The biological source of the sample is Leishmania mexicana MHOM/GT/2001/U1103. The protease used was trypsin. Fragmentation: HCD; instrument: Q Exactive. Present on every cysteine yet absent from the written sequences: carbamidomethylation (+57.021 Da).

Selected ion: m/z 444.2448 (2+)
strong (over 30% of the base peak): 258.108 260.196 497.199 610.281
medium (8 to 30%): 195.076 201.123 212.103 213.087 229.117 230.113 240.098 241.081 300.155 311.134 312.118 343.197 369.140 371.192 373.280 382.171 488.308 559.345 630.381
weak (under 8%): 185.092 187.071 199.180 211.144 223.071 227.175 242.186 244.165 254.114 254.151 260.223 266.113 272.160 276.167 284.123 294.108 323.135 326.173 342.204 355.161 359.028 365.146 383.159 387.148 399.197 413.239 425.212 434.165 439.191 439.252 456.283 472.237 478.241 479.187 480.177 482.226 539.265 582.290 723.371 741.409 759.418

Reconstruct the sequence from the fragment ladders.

A precursor at m/z 444.2448 with charge 2+ means a neutral mass of 886.475 Da.

y ions: C-terminus first, starting mass water plus a proton (19.018):
y2 260.196: +241.178 = a gap (could be K + L/I, in either order)
y3 373.280: +113.084 = L/I
y4 488.308: +115.028 = D
y5 559.345: +71.037 = A
y6 630.381: +71.036 = A
y7 759.418: +129.037 = E
Gap from the last y ion to MH+: 128.06 = Q

These singly charged ions give only part of the sequence: QEAADL<241.178>. L is written for L/I.

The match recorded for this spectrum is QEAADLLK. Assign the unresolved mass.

241.178 = LK (calculated 241.179)
Its calculated mass is 886.476 Da, and the precursor gives 886.475.

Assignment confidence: 99%
Interpreted peaks: internal-AD = 187.071; internal-LL-CO = 199.180; internal-DL-CO = 201.123; internal-LL = 227.175; internal-DL = 229.117; a2 = 230.113; b2-H2O = 240.098; b2-NH3 = 241.081; y2-H2O = 242.186; b2 = 258.108; y2 = 260.196; internal-ADL = 300.155; b3-H2O = 311.134; b3-NH3 = 312.118; internal-DLL = 342.204; internal-AADL = 371.192; y3 = 373.280; b4-H2O = 382.171; b4-NH3 = 383.159; internal-EAAD = 387.148; internal-ADLL = 413.239; y4 = 488.308; b5-H2O = 497.199; y5 = 559.345; b6-H2O = 610.281; y6 = 630.381; b7-H2O = 723.371; y7-H2O = 741.409; y7 = 759.418